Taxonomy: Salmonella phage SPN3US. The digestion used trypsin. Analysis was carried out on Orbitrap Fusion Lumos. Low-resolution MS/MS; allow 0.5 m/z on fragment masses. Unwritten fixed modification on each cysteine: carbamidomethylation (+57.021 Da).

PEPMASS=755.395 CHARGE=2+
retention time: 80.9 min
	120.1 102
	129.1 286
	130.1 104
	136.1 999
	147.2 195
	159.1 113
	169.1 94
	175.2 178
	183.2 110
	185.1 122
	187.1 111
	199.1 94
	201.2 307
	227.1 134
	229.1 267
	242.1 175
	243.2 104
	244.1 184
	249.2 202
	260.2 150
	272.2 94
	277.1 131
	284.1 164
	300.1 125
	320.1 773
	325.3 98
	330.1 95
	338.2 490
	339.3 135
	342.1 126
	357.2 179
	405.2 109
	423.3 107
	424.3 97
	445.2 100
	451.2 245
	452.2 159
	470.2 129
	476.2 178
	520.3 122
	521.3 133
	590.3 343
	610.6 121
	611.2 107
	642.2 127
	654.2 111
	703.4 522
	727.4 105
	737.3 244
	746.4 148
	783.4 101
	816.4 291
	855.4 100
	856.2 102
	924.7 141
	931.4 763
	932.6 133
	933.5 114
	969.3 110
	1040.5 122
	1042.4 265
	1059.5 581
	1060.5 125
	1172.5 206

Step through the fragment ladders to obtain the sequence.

Precursor m/z 755.395 at 2+ works out to 1508.775 Da neutral mass.

Reading the y ions from the C-terminus, with water plus a proton (19.018) as the start:
y1 147.2: +128.2 = K/Q
y2 260.2: +113.0 = L/I
y4 476.2: +216.0 = a gap that may be D + T, or E + S (this step gives no order)
y5 590.3: +114.1 = N
y6 703.4: +113.1 = L/I
y7 816.4: +113.0 = L/I
y8 931.4: +115.0 = D
y9 1059.5: +128.1 = K/Q
y10 1172.5: +113.0 = L/I
MH+ exceeds the last y ion by 337.3, corresponding to a stretch of undetermined residues

b fragments, read from the N-terminus, starting with one proton (1.007):
b? 338.2: +337.2 = a stretch of undetermined residues
b? 451.2: +113.0 = L/I

Sequence with mass gaps: <337.2>L(K/Q)DLLN<216.0>L(K/Q). Leu and Ile weigh the same, so both are written L.

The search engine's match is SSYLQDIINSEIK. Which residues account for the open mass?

SSY weighs 337.127, for the gap of 337.2.
SE weighs 216.075, for the gap of 216.0.
Total: 1508.772 Da calculated, 1508.775 Da from the precursor.

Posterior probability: 0.99
Fragment matches: {"147.2": "y1 +K", "260.2": "y2 +I", "476.2": "y4 +SE", "590.3": "y5 +N", "703.4": "y6 +I", "816.4": "y7 +I", "931.4": "y8 +D", "1059.5": "y9 +Q", "1172.5": "y10 +L", "338.2": "b3 +SSY", "451.2": "b4 +L", "129.1": "y1-H2O", "242.1": "y2-H2O", "320.1": "b3-H2O", "423.3": "a4", "746.4": "p-H2O++", "136.1": "imm Y", "932.6": "y8 isotope", "1060.5": "y9 isotope"}